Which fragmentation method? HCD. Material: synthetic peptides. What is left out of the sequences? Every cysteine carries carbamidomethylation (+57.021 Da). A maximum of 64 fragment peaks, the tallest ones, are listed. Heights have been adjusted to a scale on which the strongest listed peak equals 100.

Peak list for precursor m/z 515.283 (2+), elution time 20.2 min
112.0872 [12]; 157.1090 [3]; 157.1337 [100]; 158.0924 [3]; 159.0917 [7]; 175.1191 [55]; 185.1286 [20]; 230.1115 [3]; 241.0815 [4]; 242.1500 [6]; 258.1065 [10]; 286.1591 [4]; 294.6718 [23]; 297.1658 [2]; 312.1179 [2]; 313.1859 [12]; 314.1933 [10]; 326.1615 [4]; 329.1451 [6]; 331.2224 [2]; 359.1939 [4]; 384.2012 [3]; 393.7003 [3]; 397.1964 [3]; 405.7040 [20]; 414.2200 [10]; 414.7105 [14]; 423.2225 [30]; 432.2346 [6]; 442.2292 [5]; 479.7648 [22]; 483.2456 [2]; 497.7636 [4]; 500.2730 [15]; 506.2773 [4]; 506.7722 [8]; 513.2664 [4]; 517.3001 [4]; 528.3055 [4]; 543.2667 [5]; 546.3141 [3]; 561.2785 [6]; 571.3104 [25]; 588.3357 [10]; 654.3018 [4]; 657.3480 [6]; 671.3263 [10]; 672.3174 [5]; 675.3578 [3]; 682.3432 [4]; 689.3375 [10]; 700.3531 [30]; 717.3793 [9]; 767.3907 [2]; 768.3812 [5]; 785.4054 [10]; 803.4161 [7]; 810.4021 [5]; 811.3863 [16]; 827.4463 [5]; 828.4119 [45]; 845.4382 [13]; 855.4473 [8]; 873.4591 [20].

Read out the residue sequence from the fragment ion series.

A neutral mass of 1028.551 Da follows from the precursor at m/z 515.283 with charge 2+.

y fragments, read from the C-terminus, starting with one water and one proton (19.018):
y1 175.1191: +156.1013 = R
y2 331.2224: +156.1033 = R
y3 517.3001: +186.0777 = W
y4 588.3357: +71.0356 = A
y5 717.3793: +129.0436 = E
y6 845.4382: +128.0589 = Q
What remains between the final y ion and the whole peptide (MH+)? 184.12 = a gap that may be A + L/I (this step gives no order)

With a proton (1.007) as the starting point, the b ladder from the N-terminus reads:
b2 185.1286: +184.1213 = a gap that may be A + L/I (this step gives no order)
b3 313.1859: +128.0573 = Q
b4 442.2292: +129.0433 = E
b5 513.2664: +71.0372 = A
b7 855.4473: +342.1809 = a gap that may be R + W (this step gives no order)
MH+ minus water minus the last b ion: 156.10 = R

Putting the steps together: [184.1213 Da]QEAWRR. This is not a full sequence.

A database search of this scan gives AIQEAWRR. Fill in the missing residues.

AI weighs 184.121, for the gap of 184.1213.
Calculated mass 1028.552 Da; observed 1028.551 Da.

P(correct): 99%
Fragment matches: {"y(1)": 175.12, "y(2)": 331.22, "y(3)": 517.30, "y(4)": 588.34, "y(4) 2+": 294.67, "y(5)": 717.38, "y(5) 2+": 359.19, "y(6)": 845.44, "y(6) 2+": 423.22, "y(7) 2+": 479.76, "b(2)": 185.13, "b(3)": 313.19, "b(4)": 442.23, "b(5)": 513.27, "b(7)": 855.45, "y(1)-H2O": 157.11, "y(1)-NH3": 158.09, "y(2)-NH3": 314.19, "y(3)-NH3": 500.27, "y(4)-NH3": 571.31, "y(4)-NH3 2+": 286.16, "y(5)-NH3": 700.35, "y(6)-NH3": 828.41, "y(6)-H2O 2+": 414.22, "y(6)-NH3 2+": 414.71, "a(2)": 157.13, "p-H2O 2+": 506.28, "p-NH3 2+": 506.77, "int QE-CO": 230.11, "int IQ": 242.15, "int QE": 258.11, "int QEA": 329.15, "int EAWR": 543.27, "R-NH3 immonium": 112.09, "W immonium": 159.09}